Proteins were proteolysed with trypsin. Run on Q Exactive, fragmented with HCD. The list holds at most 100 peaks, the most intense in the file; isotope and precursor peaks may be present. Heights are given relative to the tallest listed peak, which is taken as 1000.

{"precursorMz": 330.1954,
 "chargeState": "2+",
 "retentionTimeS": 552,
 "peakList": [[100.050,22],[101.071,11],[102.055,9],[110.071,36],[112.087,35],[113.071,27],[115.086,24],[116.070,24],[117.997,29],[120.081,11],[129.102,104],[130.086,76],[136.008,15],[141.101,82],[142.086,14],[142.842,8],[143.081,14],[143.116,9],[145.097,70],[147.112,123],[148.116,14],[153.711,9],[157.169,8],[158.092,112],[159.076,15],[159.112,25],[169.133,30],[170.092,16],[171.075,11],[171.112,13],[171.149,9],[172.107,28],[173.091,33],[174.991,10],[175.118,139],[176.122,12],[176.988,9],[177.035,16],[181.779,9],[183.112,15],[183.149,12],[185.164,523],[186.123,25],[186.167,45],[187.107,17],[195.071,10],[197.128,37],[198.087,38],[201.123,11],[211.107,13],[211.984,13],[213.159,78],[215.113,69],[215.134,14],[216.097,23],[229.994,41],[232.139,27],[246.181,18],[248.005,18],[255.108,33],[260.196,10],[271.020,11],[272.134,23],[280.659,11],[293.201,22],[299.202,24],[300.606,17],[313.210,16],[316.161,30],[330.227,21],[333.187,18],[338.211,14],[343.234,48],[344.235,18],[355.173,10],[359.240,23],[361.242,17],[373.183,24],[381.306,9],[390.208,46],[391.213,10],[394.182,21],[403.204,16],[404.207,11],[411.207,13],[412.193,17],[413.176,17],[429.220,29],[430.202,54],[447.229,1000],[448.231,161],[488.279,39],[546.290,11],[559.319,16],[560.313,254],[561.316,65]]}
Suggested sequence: VLGGTGR
Chance of being right: 0.99
Modified residues: none | Formula: C27H50N10O9 | Error: +0.0 ppm | Backbone bonds with an ion: 6 of 6 | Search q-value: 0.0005 | Measured neutral mass: 658.376 Da | Stretches of unproven order: none
Annotated peaks:
175.118,y1
232.139,y2
333.187,y3
390.208,y4
447.229,y5
560.313,y6
280.659,y6²⁺
213.159,b2
158.092,y1-NH3
215.113,y2-NH3
316.161,y3-NH3
373.183,y4-NH3
429.220,y5-H2O
430.202,y5-NH3
185.164,a2
143.116,int(LG-CO)
159.076,int(GT)
171.112,int(LG)
198.087,int(GGT-H2O)
216.097,int(GGT)
112.087,Imm-R-NH3
176.122,y1+i
186.167,a2+i
391.213,y4+i
448.231,y5+i
561.316,y6+i